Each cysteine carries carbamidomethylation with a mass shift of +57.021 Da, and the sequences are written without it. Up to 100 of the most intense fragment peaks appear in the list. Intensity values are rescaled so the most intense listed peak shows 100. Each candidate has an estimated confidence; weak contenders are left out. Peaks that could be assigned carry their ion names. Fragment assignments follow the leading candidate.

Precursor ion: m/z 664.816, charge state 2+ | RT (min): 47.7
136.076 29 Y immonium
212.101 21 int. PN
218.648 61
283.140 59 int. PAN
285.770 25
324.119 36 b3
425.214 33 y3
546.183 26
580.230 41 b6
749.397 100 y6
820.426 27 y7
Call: (-17.03)-QDPANAPNIYSR, strong
Monoisotopic mass: 1327.6157 Da; From protein: Uncharacterized protein (KXV57_006215, A0A229W892); Residues: 688-699; Taxon: Aspergillus fumigatus; Precursor neutral mass: 1327.617 Da; Order taken from the database: Q1-P3, A4-N5, P7-I9, Y10-R12

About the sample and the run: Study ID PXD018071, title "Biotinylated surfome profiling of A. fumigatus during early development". Sample: Aspergillus fumigatus CEA10. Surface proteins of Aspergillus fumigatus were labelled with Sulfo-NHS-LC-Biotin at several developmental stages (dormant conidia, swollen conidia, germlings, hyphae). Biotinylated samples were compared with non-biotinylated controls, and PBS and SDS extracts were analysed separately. Recorded for this sample: strain: CEA10; extract: SDS buffer extract. The protease used was trypsin. The instrument used was Q Exactive HF.